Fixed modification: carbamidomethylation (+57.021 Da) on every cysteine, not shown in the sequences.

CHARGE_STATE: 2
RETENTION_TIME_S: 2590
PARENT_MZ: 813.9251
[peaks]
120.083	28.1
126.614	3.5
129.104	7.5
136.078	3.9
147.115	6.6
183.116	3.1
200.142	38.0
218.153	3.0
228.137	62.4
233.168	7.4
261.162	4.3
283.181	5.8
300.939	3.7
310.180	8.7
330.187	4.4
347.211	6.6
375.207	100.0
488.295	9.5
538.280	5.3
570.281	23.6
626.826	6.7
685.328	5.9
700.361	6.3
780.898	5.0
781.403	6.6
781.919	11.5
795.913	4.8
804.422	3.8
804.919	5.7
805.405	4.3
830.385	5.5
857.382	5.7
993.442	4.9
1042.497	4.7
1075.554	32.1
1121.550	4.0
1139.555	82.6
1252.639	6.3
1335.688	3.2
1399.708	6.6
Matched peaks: F immonium at 120.083 | y1-H2O at 129.104 | Y immonium at 136.078 | y1 at 147.115 | a2 at 200.142 | b2 at 228.137 | IF-CO internal at 233.168 | IF internal at 261.162 | PGK internal at 283.181 | y2 at 310.180 | a3 at 347.211 | b3 at 375.207 | b4 at 488.295 | y10-CH4SO++ at 538.280 | y10++ at 570.281 | y11++ at 626.826 | y5 at 685.328 | y12++ at 700.361 | precursor-CH4SO++ at 781.919 | precursor-H2O++ at 804.919 | precursor-NH3++ at 805.405 | y7 at 857.382 | y9 at 1042.497 | y10-CH4SO at 1075.554 | y10-H2O at 1121.550 | y10 at 1139.555 | y11 at 1252.639 | y12 at 1399.708
Sequence: NIFIPGKGDVM[+15.9949]EYK (0.99)
Modified residues: oxidation on M11; Calculated monoisotopic mass: 1625.8123 Da; Mass error: +14.3 ppm; Intensity explained: 91%; Bond coverage: 8 of 13; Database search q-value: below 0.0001; Protein's organism: Carnobacterium divergens; Precursor neutral mass: 1625.836 Da

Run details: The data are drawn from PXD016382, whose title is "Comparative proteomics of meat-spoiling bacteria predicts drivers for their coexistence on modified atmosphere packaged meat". The protein sample was treated with trypsin for digestion. Instrument: Q Exactive HF-X (fragmentation by HCD).